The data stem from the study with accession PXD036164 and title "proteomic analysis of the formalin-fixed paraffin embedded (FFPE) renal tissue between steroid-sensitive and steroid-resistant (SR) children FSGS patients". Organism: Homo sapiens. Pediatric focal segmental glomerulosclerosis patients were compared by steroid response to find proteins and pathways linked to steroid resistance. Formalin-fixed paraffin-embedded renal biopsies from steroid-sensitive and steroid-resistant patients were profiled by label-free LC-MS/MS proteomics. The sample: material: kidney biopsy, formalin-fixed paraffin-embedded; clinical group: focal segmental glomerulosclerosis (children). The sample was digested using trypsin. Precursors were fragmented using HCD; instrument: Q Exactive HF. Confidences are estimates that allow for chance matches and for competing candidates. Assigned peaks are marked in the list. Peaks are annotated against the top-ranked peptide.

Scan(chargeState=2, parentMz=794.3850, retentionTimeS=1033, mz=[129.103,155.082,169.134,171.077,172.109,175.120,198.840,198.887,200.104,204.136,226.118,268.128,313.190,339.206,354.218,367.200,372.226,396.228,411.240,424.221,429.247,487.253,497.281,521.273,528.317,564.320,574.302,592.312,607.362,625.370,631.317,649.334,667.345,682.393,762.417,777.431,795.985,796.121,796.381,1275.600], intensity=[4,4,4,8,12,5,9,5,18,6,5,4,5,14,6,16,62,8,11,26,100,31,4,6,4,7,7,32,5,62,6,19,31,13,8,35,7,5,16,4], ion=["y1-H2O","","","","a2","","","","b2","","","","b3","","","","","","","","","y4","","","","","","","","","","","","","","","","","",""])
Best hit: [Carbamidomethyl]-AALSASEGEEVPQDK 35% / something unlisted 65%
Observed mass: 1586.755 Da